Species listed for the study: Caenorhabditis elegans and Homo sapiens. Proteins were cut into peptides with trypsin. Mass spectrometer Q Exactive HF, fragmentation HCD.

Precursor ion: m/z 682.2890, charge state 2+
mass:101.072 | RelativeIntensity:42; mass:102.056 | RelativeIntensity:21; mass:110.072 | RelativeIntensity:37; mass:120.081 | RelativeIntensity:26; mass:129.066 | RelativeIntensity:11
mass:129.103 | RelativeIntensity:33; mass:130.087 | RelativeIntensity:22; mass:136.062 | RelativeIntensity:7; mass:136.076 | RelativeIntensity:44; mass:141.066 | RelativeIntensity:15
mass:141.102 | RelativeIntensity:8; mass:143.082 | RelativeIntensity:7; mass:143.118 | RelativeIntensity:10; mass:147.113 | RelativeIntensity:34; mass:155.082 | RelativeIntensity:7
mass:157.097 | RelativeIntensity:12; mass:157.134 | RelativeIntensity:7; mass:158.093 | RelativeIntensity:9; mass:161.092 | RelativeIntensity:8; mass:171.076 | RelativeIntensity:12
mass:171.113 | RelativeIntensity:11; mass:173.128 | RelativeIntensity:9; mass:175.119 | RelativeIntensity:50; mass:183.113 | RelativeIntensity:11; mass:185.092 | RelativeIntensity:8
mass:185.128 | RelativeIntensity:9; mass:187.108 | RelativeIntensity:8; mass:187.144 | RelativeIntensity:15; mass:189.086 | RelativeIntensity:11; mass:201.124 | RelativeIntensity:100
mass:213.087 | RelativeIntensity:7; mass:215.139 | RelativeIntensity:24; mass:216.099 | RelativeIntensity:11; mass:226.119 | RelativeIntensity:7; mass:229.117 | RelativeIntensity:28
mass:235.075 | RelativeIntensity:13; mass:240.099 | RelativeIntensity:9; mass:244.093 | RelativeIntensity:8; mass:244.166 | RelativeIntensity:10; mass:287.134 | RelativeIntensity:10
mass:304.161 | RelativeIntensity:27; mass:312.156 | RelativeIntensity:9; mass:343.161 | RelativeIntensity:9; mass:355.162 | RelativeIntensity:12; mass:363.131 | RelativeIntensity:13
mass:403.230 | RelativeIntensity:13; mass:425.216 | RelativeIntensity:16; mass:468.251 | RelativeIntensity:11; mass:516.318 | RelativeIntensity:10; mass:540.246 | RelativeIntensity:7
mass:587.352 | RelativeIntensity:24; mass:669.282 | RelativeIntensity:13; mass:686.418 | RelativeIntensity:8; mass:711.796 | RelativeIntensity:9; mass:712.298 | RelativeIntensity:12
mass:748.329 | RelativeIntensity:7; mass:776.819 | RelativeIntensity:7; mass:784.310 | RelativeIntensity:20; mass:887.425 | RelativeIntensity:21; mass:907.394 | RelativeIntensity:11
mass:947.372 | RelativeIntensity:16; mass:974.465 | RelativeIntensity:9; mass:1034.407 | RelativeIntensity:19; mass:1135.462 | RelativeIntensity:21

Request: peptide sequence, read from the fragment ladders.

The precursor at m/z 682.2890 with charge 2+ has a neutral mass of 1362.563 Da.

y series, C-terminal residue first, counted from water plus a proton (19.018):
y1 175.119: +156.101 = R
y3 425.216: +250.097 = possibly S + Y (order not shown)
y4 540.246: +115.030 = D
y5 669.282: +129.036 = E
y6 784.310: +115.028 = D
y7 947.372: +163.062 = Y
y8 1034.407: +87.035 = S
y9 1135.462: +101.055 = T
Final y -> MH+: 228.11 = possibly D + L/I, or E + V, or M + P (order not shown)

From these steps alone: (228.11 Da)TSYDED(250.097 Da)R.

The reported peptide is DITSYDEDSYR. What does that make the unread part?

228.11 Da is DI, whose residues add up to 228.111.
250.097 Da is SY, whose residues add up to 250.095.
Peptide mass: 1362.558 Da (calculated).

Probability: 99%
Fragment ions: y1 = 175.119 | y3 = 425.216 | y4 = 540.246 | y5 = 669.282 | y6 = 784.310 | y7 = 947.372 | y8 = 1034.407 | y9 = 1135.462 | b2 = 229.117 | y1-NH3 = 158.093 | b3-H2O = 312.156 | a2 = 201.124 | imm(E) = 102.056 | imm(Y) = 136.076